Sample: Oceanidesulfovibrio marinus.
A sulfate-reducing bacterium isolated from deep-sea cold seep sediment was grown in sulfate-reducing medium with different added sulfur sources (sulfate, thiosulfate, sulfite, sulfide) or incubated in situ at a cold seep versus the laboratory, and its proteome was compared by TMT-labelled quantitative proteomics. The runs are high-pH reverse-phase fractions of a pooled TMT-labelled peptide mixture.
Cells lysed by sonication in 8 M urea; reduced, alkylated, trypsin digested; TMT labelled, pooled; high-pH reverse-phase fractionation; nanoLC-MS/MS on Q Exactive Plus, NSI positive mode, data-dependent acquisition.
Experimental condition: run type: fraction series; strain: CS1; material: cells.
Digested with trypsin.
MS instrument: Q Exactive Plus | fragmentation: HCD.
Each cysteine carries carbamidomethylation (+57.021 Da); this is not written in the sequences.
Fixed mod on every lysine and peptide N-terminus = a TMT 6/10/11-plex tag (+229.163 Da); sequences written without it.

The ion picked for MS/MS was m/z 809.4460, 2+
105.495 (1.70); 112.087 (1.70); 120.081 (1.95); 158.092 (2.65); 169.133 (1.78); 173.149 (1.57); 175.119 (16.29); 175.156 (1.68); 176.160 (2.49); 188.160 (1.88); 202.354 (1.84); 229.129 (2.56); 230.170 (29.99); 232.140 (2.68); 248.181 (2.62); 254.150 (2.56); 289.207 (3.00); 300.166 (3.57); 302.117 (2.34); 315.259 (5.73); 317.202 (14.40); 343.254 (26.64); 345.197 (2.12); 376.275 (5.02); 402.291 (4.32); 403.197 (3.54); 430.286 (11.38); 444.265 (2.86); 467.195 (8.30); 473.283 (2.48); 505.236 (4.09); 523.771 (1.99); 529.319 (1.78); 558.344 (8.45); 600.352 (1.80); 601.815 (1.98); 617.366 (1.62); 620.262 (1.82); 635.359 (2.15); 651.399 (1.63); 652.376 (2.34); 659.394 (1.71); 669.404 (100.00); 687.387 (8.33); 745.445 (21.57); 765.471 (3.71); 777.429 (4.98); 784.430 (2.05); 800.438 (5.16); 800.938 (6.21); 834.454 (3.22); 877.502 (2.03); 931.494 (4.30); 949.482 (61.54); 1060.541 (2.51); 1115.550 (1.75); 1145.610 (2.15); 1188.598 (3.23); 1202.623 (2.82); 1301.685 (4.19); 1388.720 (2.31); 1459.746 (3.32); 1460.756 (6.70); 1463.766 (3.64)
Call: SIQEFDPVGVAAR, probability 0.99
Formula: C69[13C]4H117N18[15N]O22
Monoisotopic mass: 1616.8725 Da
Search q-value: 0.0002
Observed mass: 1616.877 Da
Stretches of unproven order: P7-V8
Matched peaks:
y7: 669.404
b6: 949.482
whole tag: 230.170
y1: 175.119
b1: 317.202
b2: 430.286
b3: 558.344
b4: 687.387
prec-H2O++ M+1: 800.938
prec-H2O++: 800.438
a2: 402.291
y9: 931.494
b10: 1301.685
y3-NH3: 300.166
y11: 1188.598
b5: 834.454
a1: 289.207
b9: 1202.623
y1-NH3: 158.092
y2-NH3: 229.129
int PVG: 254.150
y10: 1060.541
y5: 473.283
y7-NH3: 652.376
b8: 1145.610
y8: 784.430
imm. F: 120.081
a4: 659.394
imm. R-NH3: 112.087